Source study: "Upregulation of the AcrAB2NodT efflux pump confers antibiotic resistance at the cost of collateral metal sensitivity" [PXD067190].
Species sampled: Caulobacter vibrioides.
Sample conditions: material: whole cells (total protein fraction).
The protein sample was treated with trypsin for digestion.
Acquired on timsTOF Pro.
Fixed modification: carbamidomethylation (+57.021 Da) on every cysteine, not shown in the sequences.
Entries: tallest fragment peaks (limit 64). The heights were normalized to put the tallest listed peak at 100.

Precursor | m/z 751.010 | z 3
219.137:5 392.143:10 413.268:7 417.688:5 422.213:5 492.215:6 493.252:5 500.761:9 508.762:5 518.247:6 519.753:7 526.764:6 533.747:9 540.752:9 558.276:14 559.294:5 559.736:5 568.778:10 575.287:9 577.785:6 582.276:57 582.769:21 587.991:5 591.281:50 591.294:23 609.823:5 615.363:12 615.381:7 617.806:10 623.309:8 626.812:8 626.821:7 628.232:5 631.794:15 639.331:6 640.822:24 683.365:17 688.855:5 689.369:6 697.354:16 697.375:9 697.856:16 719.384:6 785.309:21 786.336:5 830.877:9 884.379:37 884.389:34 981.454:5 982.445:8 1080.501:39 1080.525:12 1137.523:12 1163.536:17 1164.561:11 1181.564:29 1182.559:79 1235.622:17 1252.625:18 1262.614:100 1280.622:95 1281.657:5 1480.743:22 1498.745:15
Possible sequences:
1. DFGATVVIEGETYDDANAHAR | tentative
Measured neutral mass: 2250.008 Da
Fragment annotation: {"b5": 492.215, "b6": 591.281, "y6": 639.331, "y15 2+": 830.877}